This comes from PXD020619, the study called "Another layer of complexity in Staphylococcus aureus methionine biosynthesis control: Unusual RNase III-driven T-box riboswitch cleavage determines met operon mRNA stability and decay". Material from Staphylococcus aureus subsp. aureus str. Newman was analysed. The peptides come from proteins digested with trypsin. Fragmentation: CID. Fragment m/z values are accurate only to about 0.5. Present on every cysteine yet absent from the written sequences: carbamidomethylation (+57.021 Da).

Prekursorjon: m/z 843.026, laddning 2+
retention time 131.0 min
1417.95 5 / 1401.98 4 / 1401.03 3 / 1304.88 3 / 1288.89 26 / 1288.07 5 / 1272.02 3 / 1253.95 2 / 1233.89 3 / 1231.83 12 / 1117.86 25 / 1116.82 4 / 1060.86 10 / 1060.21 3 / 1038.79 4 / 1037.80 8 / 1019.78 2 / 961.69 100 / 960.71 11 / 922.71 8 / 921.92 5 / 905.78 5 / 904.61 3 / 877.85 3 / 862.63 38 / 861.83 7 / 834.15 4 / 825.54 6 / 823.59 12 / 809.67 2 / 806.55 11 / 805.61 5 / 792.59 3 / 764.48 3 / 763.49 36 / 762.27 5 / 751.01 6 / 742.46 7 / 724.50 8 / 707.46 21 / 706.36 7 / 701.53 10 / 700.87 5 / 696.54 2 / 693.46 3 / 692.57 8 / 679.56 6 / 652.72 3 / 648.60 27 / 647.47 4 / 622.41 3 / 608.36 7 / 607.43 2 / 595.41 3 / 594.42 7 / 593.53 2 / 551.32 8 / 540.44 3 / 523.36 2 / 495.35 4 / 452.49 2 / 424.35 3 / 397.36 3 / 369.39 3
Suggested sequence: LAVIGNGVVVDPVALLK(+8) - high
Intensity explained: 76%; Cleavages seen: 12 of 16; Protein match: Adenylosuccinate synthetase (purA, P65884)
What each peak is:
* 961.69 = y9
* 862.63 = y8
* 763.49 = y7
* 648.60 = y6
* 1288.89 = y13
* 1117.86 = y11
* 707.46 = b8-NH3
* 823.59 = b9
* 1231.83 = y12
* 806.55 = b9-NH3
* 1060.86 = y10
* 701.53 = y14++
* 724.50 = b8
* 922.71 = b10
* 1037.80 = b11
* 608.36 = b7-NH3
* 706.36 = b8-H2O
* 805.61 = b9-H2O
* 1417.95 = b15
* 834.15 = precursor-H2O++
* 1116.82 = b12-H2O
* 1401.98 = y14
* 1038.79 = b11 13C
* 369.39 = a4
* 904.61 = b10-H2O
* 397.36 = b4
* 1304.88 = b14
* 1233.89 = b13
* 540.44 = a6
* 764.48 = y7 13C
* 1401.03 = b15-NH3
* 607.43 = b7-H2O
* 1019.78 = b11-H2O
* 696.54 = a8
* 452.49 = y4